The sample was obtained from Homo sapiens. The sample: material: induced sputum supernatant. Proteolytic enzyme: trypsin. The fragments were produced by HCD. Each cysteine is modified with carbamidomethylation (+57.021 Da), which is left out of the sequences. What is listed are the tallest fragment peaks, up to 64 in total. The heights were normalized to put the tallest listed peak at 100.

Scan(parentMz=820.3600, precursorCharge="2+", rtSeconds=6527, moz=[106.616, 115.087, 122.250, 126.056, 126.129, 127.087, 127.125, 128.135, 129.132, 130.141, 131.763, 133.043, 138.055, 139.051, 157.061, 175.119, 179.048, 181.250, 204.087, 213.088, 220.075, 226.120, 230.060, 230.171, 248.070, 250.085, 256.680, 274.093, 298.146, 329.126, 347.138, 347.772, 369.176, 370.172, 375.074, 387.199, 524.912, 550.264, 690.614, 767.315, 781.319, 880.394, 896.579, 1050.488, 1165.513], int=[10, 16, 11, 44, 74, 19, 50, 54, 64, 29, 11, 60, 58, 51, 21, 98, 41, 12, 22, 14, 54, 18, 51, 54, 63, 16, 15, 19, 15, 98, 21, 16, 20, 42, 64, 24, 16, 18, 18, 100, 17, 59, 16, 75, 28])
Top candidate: CSVQN[Deamidated]GLLGCYPDR
Est. probability: 0.98
Lower-ranked matches: nothing close
Modifications: deamidation on N5
Molecular formula: C67H106N20O24S2
Monoisotopic mass: 1638.7130 Da
Error: -4.6 ppm
Bond coverage: 7 of 13
Organism: Homo sapiens
Interpreted peaks: y1 = 175.12 | y3 = 387.20 | y4 = 550.26 | y6 = 767.32 | y7 = 880.39 | b2 = 248.07 | b3 = 347.14 | y3-NH3 = 370.17 | b2-H2O = 230.06 | b3-H2O = 329.13 | a1 = 133.04 | a2 = 220.08 | internal PD = 213.09